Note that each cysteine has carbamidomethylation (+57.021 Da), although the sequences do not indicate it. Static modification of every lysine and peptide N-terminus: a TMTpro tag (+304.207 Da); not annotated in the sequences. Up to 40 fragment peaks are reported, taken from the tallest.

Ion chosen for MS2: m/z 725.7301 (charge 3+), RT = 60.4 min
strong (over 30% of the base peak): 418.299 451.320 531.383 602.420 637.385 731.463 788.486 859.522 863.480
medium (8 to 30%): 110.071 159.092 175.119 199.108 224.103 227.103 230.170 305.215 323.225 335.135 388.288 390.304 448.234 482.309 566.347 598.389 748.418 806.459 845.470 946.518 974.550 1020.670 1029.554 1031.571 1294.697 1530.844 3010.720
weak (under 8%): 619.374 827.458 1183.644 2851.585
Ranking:
1. IIAEGAN[Ammonia-loss]GPTTPEADK | 70%
Neutral mass: 2174.168 Da
Peak annotations:
y5: 863.480
y1: 451.320
b6: 859.522
y3: 637.385
b4: 731.463
b1: 418.299
b3: 602.420
b5: 788.486
b2: 531.383
y2: 566.347
tag ion: 305.215
b11-H2O: 1294.697
y5-H2O: 845.470
internal PE: 227.103
internal PT: 199.108
y6-H2O: 946.518
a1: 390.304
y4-H2O: 748.418
y3-H2O: 619.374

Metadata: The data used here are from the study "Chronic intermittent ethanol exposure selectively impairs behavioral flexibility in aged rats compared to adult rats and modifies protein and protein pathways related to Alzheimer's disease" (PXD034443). The sample originates from Rattus norvegicus. Recorded for this sample: material: hippocampus; time: young adult (8 weeks old at start); tmt mix: ethanol gavage and water gavage rats; fraction: 17. The protease here was trypsin. These spectra were measured on Q Exactive HF.